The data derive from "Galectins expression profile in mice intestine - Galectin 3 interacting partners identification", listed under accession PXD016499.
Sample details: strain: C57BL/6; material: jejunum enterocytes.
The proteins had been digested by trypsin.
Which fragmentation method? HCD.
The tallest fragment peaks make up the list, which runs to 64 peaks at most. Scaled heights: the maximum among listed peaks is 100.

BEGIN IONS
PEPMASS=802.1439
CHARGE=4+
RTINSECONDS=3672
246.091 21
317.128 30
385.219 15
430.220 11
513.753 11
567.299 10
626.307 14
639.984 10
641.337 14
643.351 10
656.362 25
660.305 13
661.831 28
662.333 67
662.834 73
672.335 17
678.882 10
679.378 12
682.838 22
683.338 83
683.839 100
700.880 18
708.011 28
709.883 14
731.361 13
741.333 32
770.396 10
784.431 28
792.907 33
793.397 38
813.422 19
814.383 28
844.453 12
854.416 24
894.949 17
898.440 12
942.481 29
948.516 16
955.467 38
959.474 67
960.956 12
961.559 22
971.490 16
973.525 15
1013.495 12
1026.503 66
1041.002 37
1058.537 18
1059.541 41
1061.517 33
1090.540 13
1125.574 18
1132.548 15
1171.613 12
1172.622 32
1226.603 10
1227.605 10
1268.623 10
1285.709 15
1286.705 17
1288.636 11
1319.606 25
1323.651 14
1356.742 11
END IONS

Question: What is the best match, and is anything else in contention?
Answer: RLDHYEKPELSLGSYEYVATLDYC[+57.0215]RK
Probability correct: 99%

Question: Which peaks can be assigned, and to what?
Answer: 385.219 [b3]; 430.220 [y10^3+]; 513.753 [y8^2+]; 626.307 [y4]; 639.984 [b16^3+]; 641.337 [b10^2+]; 741.333 [y5]; 813.422 [b14^2+]; 814.383 [b6]; 854.416 [y6]; 894.949 [b15^2+]; 942.481 [b7]; 955.467 [y7]; 959.474 [b16^2+]; 1026.503 [y8]; 1041.002 [b17^2+]; 1090.540 [b18^2+]; 1125.574 [y9]; 1132.548 [y19^2+]; 1288.636 [y10]